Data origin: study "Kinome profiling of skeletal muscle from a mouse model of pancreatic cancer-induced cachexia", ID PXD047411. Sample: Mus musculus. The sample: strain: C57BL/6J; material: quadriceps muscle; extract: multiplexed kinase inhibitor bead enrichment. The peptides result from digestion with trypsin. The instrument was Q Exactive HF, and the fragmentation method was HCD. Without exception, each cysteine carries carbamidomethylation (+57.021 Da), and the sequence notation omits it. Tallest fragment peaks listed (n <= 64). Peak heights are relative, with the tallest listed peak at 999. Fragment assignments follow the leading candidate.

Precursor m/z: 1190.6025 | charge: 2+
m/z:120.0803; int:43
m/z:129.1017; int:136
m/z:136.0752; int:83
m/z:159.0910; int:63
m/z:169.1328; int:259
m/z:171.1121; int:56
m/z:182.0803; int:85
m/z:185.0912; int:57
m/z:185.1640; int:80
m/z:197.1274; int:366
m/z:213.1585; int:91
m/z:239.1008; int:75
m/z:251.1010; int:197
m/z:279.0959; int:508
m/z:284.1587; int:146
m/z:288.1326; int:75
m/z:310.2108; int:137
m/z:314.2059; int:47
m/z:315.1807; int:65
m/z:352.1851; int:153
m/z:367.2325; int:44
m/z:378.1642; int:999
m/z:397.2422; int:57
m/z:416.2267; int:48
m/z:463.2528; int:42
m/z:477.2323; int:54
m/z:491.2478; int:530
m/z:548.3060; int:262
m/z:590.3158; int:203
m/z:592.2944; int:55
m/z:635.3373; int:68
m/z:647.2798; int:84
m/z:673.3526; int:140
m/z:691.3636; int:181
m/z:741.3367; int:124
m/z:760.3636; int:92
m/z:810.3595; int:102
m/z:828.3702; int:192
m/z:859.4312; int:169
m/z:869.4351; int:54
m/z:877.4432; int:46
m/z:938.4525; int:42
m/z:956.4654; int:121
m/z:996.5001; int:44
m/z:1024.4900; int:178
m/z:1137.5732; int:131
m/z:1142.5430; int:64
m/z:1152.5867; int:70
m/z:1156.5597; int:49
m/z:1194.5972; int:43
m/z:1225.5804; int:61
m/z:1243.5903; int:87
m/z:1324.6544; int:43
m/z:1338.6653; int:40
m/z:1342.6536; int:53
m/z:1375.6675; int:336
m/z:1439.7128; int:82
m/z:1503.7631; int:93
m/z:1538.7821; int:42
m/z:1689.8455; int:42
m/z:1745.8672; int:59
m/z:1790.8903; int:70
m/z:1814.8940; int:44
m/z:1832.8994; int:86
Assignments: 182.0803 = y1 +Y | 239.1008 = y2 +G | 352.1851 = y3 +I | 548.3060 = y5 +PV | 635.3373 = y6 +S | 1375.6675 = y13 | 1503.7631 = y14 +K | 1689.8455 = y15 +W | 1790.8903 = y16 +T | 279.0959 = b2 +DY | 378.1642 = b3 +V | 491.2478 = b4 +I | 590.3158 = b5 +V | 691.3636 = b6 +T | 877.4432 = b7 +W | 1745.8672 = b15 | 1832.8994 = b16 +S | 673.3526 = b6-H2O | 859.4312 = b7-H2O | 1814.8940 = b16-H2O | 956.4654 = b17-H2O²⁺ | 251.1010 = a2 | 463.2528 = a4 | 169.1328 = int PV-CO | 171.1121 = int IG | 185.0912 = int SP | 185.1640 = int VI-CO | 197.1274 = int PV | 213.1585 = int VI | 284.1587 = int SPV | 288.1326 = int TW | 310.2108 = int PVI | 314.2059 = int IVT | 315.1807 = int WK | 367.2325 = int PVIG | 397.2422 = int SPVI | 416.2267 = int TWK | 136.0752 = Y immonium | 159.0910 = W immonium
Possible peptides:
1. DYVIVTWKPPNTTTESPVIGY [0.99]
PTMs: none; Theoretical neutral mass: 2379.1998 Da; Precursor error: -3.9 ppm; Protein match: Myomesin 2 (Myom2, Q14BI5); Protein positions: 397-417; Organism: Mus musculus; Precursor neutral mass: 2379.190 Da; Residues the ladder does not order: D1-Y2, P9-E15, P17-V18